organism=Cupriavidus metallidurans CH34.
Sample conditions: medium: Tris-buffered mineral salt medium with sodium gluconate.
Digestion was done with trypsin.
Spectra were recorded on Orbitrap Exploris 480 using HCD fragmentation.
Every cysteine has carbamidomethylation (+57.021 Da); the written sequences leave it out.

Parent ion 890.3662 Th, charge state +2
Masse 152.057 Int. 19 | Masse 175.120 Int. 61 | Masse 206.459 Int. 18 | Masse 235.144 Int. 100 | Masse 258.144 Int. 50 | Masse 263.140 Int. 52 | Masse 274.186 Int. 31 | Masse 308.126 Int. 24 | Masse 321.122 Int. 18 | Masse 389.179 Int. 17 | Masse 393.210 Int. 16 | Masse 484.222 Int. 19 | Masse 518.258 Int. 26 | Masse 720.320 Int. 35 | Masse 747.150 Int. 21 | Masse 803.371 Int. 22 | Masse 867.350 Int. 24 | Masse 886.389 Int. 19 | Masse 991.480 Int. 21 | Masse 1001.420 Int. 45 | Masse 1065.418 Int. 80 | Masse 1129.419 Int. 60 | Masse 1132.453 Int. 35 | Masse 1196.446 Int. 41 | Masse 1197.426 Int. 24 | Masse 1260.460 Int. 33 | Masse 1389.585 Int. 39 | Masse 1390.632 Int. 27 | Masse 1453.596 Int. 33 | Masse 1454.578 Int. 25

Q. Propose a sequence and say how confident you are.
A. VYSGLMDM[+15.9949]M[+15.9949]SDDEVR
Estimated probability: 0.98

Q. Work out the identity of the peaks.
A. 175.120 [y1+], 274.186 [y2+], 518.258 [y4+], 720.320 [y6+], 867.350 [y7+], 1129.419 [y9+], 1260.460 [y10+], 263.140 [b2+], 1065.418 [y9-CH4SO+], 1453.596 [y13-CH4SO+], 389.179 [b4-H2O+], 235.144 [a2+], 258.144 [internal-SGL], 308.126 [internal-YSG]

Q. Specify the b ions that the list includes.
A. b2.

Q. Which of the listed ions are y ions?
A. y1, y2, y4, y6, y7, y9 and y10.

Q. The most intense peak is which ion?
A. m/z 235.144 is due to a2+, that is, the first 2 residues (VY), charge 1+, minus CO.

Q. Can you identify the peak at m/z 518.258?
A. The ion y4+ accounts for m/z 518.258: the last 4 residues (DEVR), charge 1+.